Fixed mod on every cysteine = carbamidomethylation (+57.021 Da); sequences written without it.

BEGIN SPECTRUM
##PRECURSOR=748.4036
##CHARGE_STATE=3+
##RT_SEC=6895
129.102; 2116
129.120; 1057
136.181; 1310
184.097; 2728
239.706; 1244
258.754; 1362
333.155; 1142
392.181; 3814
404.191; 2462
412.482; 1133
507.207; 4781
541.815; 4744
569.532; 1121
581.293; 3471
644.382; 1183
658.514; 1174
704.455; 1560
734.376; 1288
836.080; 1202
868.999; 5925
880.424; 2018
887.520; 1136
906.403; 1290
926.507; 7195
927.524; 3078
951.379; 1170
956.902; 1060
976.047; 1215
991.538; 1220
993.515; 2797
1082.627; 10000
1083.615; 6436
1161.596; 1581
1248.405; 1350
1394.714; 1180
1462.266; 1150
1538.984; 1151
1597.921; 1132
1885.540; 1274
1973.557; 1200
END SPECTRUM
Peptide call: YK[Succinyl]DPQSTKIPVLEQELVR [weak, 60%]
Ion assignments: [(392.181, "b2"), (507.207, "b3"), (541.815, "y9++"), (581.293, "b9++"), (644.382, "y5"), (868.999, "y15++"), (926.507, "y16++"), (1082.627, "y9"), (1161.596, "b9")]

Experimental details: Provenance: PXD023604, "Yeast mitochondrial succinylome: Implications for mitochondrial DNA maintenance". Species sampled: Saccharomyces cerevisiae. The study maps lysine succinylation of proteins in purified mitochondria of Saccharomyces cerevisiae. Mitoplasts from wild type and an LSC1 deletion strain (succinyl-CoA ligase subunit) were analysed in biological triplicates, with anti-succinyllysine enrichment and a protein background aliquot. Mitoplast proteins acetone-precipitated, reduced, alkylated, trypsin-digested, oxidised with H2O2, C18 SPE; 5% kept for protein background, 95% enriched with anti-succinyllysine antibody resin; LC-MS/MS on LTQ Orbitrap Elite. Proteins were digested with trypsin. Acquired on LTQ Orbitrap Elite with HCD.